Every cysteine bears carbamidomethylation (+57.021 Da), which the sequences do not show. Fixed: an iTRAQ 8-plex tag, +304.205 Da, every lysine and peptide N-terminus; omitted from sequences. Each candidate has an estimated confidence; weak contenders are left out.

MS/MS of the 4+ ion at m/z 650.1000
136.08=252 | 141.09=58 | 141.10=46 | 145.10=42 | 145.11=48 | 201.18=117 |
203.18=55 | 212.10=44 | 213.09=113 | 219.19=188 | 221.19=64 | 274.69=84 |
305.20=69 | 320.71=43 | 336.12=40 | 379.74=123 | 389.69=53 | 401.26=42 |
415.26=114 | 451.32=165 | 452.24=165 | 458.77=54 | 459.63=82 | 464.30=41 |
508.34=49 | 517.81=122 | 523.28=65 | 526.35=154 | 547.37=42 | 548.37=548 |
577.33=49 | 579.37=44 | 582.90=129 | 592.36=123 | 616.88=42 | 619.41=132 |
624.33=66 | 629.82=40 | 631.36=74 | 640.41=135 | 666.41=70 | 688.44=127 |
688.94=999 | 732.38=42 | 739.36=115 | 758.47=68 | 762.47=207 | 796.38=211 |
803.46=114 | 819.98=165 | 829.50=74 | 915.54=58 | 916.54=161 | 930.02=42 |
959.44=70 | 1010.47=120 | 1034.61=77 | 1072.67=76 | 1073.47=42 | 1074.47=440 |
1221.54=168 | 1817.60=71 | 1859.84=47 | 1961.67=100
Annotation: 451.32 y1, 548.37 y2, 274.69 y2^2, 619.41 y3, 526.35 y4^2, 582.90 y5^2, 640.41 y6^2, 688.94 y7^2, 459.63 y7^3, 762.47 y8^2, 819.98 y9^2, 930.02 y11^2, 452.24 b1, 523.28 b2, 624.33 b3, 739.36 b4, 796.38 b5, 959.44 b6, 1074.47 b7, 1221.54 b8, 732.38 b5-64, 1010.47 b7-64, 213.09 internal PD, 336.12 internal DGY, 758.47 internal PDIK, 829.50 internal PDIKA, 136.08 imm. Y
Call: M(+15.99)ATDGYDFPDIKAPK (very strong)
Modifications: oxidation on M1 | Mass error: -10.2 ppm | Bond coverage: 14 of 14 | Order not fixed by the main ion series: none

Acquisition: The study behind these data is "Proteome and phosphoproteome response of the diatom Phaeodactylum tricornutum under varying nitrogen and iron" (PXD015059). Species: Phaeodactylum tricornutum. Conditions of this sample: material: cells; fraction: fraction 4. Mass spectrometer used: LTQ Orbitrap Velos.